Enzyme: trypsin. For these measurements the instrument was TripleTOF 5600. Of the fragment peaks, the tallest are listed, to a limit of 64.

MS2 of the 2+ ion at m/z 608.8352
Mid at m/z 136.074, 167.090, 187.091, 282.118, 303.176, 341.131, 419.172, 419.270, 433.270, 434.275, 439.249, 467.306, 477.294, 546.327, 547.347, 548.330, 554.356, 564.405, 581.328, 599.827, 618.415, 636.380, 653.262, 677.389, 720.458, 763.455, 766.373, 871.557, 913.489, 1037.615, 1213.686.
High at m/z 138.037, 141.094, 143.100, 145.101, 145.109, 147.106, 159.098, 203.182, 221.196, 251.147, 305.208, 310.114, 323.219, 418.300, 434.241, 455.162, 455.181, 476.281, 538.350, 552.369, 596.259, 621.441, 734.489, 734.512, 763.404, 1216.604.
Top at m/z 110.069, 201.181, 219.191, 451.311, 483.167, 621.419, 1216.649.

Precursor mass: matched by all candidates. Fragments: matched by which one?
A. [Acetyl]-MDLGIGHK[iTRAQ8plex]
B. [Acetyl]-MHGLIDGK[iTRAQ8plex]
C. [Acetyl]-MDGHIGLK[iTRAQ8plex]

C

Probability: 0.99
Labelled peaks: 110.07 Imm-H, 310.11 DGH internal, 451.31 y1, 483.17 b4, 564.41 y2, 596.26 b5, 599.83 precursor-H2O++, 621.42 y3, 653.26 b6, 734.51 y4, 871.56 y5